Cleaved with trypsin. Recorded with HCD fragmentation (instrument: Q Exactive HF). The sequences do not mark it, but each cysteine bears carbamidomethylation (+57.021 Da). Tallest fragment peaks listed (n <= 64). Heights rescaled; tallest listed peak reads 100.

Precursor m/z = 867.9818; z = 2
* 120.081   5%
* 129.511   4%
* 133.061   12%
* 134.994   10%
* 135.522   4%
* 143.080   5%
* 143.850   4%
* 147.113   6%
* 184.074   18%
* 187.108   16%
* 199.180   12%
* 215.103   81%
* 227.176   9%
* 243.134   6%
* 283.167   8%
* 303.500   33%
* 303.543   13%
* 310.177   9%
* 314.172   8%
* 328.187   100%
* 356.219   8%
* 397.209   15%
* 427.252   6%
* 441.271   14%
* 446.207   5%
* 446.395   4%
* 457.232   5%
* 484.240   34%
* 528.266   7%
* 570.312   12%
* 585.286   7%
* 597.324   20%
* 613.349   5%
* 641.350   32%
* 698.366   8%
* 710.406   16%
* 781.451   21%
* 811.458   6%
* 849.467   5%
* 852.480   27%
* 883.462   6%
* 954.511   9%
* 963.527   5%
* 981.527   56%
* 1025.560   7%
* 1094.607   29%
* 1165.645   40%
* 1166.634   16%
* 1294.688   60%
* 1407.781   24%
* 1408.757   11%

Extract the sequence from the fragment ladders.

Neutral mass 1733.949 Da (precursor m/z 867.9818, 2+).

The y series goes from the C-terminus, and its starting value is water plus a proton (19.018):
y1 147.113: +128.095 = K
y2 310.177: +163.064 = Y
y3 397.209: +87.032 = S
y4 484.240: +87.031 = S
y5 597.324: +113.084 = L/I
y6 710.406: +113.082 = L/I
y7 781.451: +71.045 = A
y8 852.480: +71.029 = A
y9 981.527: +129.047 = E
y10 1094.607: +113.080 = L/I
y11 1165.645: +71.038 = A
y12 1294.688: +129.043 = E
y13 1407.781: +113.093 = L/I
Going from the last y ion to the whole peptide (MH+): 327.18 = residues not identified by this step

b series read N-terminus first; origin at a proton (1.007):
b2 215.103: +214.096 = maybe D + V; order not shown
b3 328.187: +113.084 = L/I
b4 441.271: +113.084 = L/I
b5 570.312: +129.041 = E
b6 641.350: +71.038 = A
b ion 954.511: +313.161 = residues not identified by this step
b ion 1025.560: +71.049 = A

What the steps support is [gap 214.096]LLEALEAALLSSYK; they leave the rest open. I and L are not distinguished.

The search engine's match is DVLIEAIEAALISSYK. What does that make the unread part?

214.096 Da is DV, whose residues add up to 214.095.
The whole peptide comes to 1733.945 Da, against 1733.949 measured.

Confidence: near certain
Ion assignments: b3 at 328.187, b2 at 215.103, y12 at 1294.688, y9 at 981.527, y11 at 1165.645, y4 at 484.240, b6 at 641.350, y10 at 1094.607, y8 at 852.480, y13 at 1407.781, y7 at 781.451, y5 at 597.324, y6 at 710.406, a2 at 187.108, y3 at 397.209, b4 at 441.271, b5 at 570.312, internal-LI-CO at 199.180, y2 at 310.177, b9 at 954.511, internal-LI at 227.176, internal-LIE at 356.219, internal-IEA at 314.172, b10 at 1025.560, internal-LIEA at 427.252, internal-IE at 243.134, y1 at 147.113, y9-H2O at 963.527, internal-AA at 143.080